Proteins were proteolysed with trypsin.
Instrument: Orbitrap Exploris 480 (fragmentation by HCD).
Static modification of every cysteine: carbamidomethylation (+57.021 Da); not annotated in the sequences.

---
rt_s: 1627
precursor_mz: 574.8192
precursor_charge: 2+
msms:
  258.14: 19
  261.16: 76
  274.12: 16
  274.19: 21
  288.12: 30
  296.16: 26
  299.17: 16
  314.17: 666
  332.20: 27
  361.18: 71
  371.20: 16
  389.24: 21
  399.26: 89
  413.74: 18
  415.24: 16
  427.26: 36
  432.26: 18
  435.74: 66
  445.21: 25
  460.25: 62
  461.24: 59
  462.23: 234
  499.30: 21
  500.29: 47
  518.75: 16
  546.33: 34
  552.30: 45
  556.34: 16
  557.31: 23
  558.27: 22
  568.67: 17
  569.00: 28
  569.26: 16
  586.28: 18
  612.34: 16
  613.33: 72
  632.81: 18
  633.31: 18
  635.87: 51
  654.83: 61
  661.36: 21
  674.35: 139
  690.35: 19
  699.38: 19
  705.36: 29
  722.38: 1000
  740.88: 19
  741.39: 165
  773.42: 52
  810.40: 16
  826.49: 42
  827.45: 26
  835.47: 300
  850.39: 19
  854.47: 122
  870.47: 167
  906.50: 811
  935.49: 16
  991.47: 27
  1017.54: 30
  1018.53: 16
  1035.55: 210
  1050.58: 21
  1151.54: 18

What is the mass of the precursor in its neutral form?
Multiplying (m/z − 1.00728) by 2 gives a neutral mass of 1147.624 Da.

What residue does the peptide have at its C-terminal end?
Residue: arginine (R).

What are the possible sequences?
IEAIFITEGR
Chance of being right: 99%
Also possible: -

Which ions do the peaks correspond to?
261.16: internal IF; 288.12: internal TEG; 296.16: b(3)-H2O; 314.17: b(3); 332.20: internal AIF; 361.18: y(3); 399.26: a(4); 427.26: b(4); 445.21: y(4)-NH3; 461.24: internal EAIF; 462.23: y(4); 557.31: y(5)-H2O; 705.36: y(6)-NH3; 722.38: y(6); 835.47: y(7); 906.50: y(8); 1017.54: y(9)-H2O; 1018.53: y(9)-NH3; 1035.55: y(9)

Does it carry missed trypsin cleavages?
Missed cleavages: none.

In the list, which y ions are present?
y3, y4, y6, y7, y8 and y9.

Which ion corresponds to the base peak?
The ion at m/z 722.38 is y(6), corresponding to the last 6 residues (FITEGR), charge 1+.